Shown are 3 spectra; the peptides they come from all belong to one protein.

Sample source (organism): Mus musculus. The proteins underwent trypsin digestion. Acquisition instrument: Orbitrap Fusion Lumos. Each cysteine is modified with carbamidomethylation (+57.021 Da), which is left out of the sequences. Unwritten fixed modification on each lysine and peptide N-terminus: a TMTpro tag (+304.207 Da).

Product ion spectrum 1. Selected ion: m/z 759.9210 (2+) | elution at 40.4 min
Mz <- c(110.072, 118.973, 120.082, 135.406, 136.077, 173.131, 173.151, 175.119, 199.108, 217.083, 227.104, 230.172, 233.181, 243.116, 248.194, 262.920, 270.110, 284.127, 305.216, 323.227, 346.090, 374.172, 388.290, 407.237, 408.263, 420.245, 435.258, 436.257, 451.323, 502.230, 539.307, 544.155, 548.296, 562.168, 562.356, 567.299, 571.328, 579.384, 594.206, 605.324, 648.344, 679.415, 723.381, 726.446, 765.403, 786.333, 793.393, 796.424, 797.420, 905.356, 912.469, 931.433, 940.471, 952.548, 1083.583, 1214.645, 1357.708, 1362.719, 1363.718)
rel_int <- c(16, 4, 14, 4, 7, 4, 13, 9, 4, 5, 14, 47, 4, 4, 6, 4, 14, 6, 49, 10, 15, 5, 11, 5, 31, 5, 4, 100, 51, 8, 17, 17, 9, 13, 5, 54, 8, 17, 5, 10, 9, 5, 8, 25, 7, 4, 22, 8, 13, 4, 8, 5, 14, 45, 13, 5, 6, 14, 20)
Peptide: MMPEFQK
Match confidence: 98%
What each peak is: {"Imm-F": 120.082, "int PE-CO": 199.108, "int PE": 227.104, "whole tag": 305.216, "int PEF": 374.172, "a1": 408.263, "b1": 436.257, "y1": 451.323, "int PEFQ": 502.230, "a2": 539.307, "y2-NH3": 562.356, "b2": 567.299, "y2": 579.384, "y3": 726.446, "a4": 765.403, "b4": 793.393, "a5": 912.469, "b5": 940.471, "y5": 952.548, "y6": 1083.583}

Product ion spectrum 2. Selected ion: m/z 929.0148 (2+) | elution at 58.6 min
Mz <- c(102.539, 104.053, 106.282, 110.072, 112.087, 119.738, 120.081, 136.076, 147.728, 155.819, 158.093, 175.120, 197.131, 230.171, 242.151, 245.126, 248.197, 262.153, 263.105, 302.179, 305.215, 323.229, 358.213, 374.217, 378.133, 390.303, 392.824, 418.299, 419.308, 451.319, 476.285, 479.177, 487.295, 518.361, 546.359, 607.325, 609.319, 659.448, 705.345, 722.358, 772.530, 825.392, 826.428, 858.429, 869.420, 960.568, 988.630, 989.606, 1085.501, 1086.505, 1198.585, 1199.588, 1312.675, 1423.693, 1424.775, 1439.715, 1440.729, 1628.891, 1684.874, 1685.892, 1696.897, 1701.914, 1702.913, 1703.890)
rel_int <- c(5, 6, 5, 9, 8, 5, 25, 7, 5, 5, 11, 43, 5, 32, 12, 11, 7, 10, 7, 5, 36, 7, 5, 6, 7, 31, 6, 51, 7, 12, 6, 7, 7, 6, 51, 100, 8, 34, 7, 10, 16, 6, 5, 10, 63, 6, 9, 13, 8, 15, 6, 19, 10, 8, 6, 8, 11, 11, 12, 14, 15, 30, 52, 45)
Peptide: LQIITDFDMTLSR
Match confidence: 99%
What each peak is: {"Imm-M": 104.053, "Imm-R-NH3": 112.087, "Imm-F": 120.081, "y1-NH3": 158.093, "y1": 175.120, "int QI": 242.151, "y2-NH3": 245.126, "y2": 262.153, "int DF": 263.105, "whole tag": 305.215, "y3-NH3": 358.213, "int DFD": 378.133, "a1": 390.303, "b1": 418.299, "y4": 476.285, "int TDFD": 479.177, "a2": 518.361, "b2": 546.359, "y5": 607.325, "b3": 659.448, "y6": 722.358, "b4": 772.530, "y7": 869.420, "y9": 1085.501, "y10": 1198.585, "y12": 1439.715, "y12 13C": 1440.729}

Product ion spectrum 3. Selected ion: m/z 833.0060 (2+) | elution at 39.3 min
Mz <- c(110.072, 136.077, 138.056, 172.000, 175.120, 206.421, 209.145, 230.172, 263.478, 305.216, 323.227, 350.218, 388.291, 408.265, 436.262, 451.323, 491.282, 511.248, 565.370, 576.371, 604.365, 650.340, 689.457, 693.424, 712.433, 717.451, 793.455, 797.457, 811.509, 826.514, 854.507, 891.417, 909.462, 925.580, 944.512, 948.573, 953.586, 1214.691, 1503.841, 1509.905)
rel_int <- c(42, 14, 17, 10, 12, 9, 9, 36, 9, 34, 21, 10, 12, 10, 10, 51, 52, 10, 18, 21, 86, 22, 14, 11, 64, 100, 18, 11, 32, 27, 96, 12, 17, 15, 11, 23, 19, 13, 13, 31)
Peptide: GELIHVFNK
Match confidence: 99%
What each peak is: {"Imm-H": 110.072, "whole tag": 305.216, "int IHV": 350.218, "y1": 451.323, "b2": 491.282, "y2": 565.370, "a3": 576.371, "b3": 604.365, "a4": 689.457, "y3": 712.433, "b4": 717.451, "y4": 811.509, "a5": 826.514, "b5": 854.507, "a6": 925.580, "y5": 948.573, "b6": 953.586, "b8": 1214.691}

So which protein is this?
Cytosolic 5'-nucleotidase 3A (Nt5c3a, Q9D020).

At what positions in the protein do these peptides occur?
MMPEFQK (46-52), LQIITDFDMTLSR (78-90), GELIHVFNK (239-247).

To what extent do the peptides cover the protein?
Residue count: 29 covered of 331 total (9%).